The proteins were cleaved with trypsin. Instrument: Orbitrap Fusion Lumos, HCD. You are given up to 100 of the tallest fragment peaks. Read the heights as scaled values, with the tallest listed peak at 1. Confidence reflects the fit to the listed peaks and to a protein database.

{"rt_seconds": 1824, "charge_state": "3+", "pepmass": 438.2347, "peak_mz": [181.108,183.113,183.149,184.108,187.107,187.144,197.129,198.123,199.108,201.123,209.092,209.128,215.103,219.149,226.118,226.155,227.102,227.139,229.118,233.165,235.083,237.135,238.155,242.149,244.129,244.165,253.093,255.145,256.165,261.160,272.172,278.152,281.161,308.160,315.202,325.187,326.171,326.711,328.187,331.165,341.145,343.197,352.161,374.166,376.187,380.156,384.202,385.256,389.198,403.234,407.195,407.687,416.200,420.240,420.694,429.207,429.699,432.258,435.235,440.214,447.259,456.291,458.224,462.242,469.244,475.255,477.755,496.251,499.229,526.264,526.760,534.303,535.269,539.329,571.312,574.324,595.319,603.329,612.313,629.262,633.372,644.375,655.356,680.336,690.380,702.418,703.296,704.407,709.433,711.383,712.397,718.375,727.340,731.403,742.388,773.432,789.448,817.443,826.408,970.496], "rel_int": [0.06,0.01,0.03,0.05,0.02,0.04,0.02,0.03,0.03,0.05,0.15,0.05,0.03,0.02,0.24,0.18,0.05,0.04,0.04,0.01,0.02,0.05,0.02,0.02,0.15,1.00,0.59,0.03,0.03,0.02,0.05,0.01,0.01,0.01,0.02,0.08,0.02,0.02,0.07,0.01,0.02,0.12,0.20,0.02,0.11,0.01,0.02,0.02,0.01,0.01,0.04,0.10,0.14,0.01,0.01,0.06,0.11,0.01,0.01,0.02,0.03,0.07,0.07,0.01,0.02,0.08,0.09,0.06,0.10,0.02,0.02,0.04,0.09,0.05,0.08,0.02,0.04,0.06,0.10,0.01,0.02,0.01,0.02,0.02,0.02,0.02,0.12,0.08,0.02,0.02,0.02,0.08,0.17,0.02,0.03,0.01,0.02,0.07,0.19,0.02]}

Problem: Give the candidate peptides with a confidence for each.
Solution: DKVDLFVHDPK
Conf.: 99%
Next best: none close

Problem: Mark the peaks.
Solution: 226.118 is b2-H2O; 226.155 is y2-H2O; 227.102 is b2-NH3; 227.139 is y2-NH3; 244.129 is b2; 244.165 is y2; 315.202 is a3; 325.187 is b3-H2O; 326.171 is b3-NH3; 328.187 is int. VDL; 343.197 is b3; 352.161 is int. VHD; 376.187 is int. DLF; 384.202 is int. FVH; 440.214 is b4-H2O; 458.224 is b4; 469.244 is b8-NH3^2; 475.255 is int. VDLF; 477.755 is b8^2; 496.251 is y4; 499.229 is int. FVHD; 526.264 is b9-H2O^2; 526.760 is b9-NH3^2; 535.269 is b9^2; 571.312 is b5; 595.319 is y5; 690.380 is a6; 718.375 is b6; 742.388 is y6; 789.448 is a7; 817.443 is b7; 970.496 is y8
Apparently also in the isolation window: AVAVVYPR, charge 2, m/z 437.76; its peaks: 242.149 is b3; 272.172 is y2; 435.235 is y3; 534.303 is y4; 633.372 is y5; 704.407 is y6